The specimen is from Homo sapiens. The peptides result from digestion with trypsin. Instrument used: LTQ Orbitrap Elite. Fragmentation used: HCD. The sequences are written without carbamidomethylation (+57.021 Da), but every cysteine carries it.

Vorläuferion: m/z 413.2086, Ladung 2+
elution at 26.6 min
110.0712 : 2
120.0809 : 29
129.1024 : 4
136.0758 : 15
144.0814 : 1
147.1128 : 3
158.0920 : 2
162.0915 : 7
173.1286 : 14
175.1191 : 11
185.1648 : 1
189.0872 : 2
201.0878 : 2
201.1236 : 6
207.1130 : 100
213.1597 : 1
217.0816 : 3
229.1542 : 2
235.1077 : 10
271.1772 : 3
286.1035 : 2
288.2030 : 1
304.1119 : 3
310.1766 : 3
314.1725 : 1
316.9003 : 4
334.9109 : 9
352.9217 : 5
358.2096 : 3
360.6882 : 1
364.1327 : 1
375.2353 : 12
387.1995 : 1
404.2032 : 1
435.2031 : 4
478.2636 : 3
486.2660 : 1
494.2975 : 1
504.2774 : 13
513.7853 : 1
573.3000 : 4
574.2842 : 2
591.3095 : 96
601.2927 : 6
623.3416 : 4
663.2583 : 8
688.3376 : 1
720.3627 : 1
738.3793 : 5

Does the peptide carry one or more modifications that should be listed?
No, none.

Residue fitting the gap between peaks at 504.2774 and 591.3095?
The residue matching the gap of 87.0321 is serine (S), residue mass 87.0320.

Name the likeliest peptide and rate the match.
SFSESLR
Match confidence: 99%

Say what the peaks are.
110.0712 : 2 [unknown]
120.0809 : 29 [immonium F]
129.1024 : 4 [unknown]
136.0758 : 15 [unknown]
144.0814 : 1 [unknown]
147.1128 : 3 [unknown]
158.0920 : 2 [y1-NH3]
162.0915 : 7 [unknown]
173.1286 : 14 [int SL-CO]
175.1191 : 11 [y1]
185.1648 : 1 [unknown]
189.0872 : 2 [int SE-CO]
201.0878 : 2 [unknown]
201.1236 : 6 [int SL]
207.1130 : 100 [a2]
213.1597 : 1 [unknown]
217.0816 : 3 [int SE]
229.1542 : 2 [unknown]
235.1077 : 10 [b2]
271.1772 : 3 [y2-NH3]
286.1035 : 2 [int SES-H2O]
288.2030 : 1 [y2]
304.1119 : 3 [int SES]
310.1766 : 3 [unknown]
314.1725 : 1 [unknown]
316.9003 : 4 [unknown]
334.9109 : 9 [unknown]
352.9217 : 5 [unknown]
358.2096 : 3 [y3-NH3]
360.6882 : 1 [y6-H2O 2+]
364.1327 : 1 [unknown]
375.2353 : 12 [y3]
387.1995 : 1 [unknown]
404.2032 : 1 [p-H2O 2+]
435.2031 : 4 [unknown]
478.2636 : 3 [unknown]
486.2660 : 1 [y4-H2O]
494.2975 : 1 [unknown]
504.2774 : 13 [y4]
513.7853 : 1 [unknown]
573.3000 : 4 [y5-H2O]
574.2842 : 2 [y5-NH3]
591.3095 : 96 [y5]
601.2927 : 6 [unknown]
623.3416 : 4 [unknown]
663.2583 : 8 [unknown]
688.3376 : 1 [unknown]
720.3627 : 1 [y6-H2O]
738.3793 : 5 [y6]